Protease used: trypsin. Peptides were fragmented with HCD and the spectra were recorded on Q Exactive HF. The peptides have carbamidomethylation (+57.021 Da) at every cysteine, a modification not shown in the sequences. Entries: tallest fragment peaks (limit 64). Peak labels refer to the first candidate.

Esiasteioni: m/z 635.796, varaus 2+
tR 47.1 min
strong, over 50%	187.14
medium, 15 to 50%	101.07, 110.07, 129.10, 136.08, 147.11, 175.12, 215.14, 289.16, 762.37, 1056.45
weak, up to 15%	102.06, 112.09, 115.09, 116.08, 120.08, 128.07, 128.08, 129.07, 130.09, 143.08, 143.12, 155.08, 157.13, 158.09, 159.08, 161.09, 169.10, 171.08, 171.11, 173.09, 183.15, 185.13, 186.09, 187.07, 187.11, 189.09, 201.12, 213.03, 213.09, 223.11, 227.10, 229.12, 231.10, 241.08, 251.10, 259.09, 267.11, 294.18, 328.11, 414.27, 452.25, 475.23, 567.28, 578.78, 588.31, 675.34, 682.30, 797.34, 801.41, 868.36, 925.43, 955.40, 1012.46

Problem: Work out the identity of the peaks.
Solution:
147.11  y1
294.18  y2
452.25  y4
567.28  y5
682.30  y6
868.36  y8
955.40  y9
1056.45  y10
215.14  b2
129.10  y1-H2O
130.09  y1-NH3
187.14  a2
120.08  immonium F

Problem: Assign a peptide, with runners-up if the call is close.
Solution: TITSADDN[Deamidated]GTFK
Chance of being right: 0.99

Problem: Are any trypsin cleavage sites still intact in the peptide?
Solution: No, none.

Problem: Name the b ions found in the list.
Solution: b2.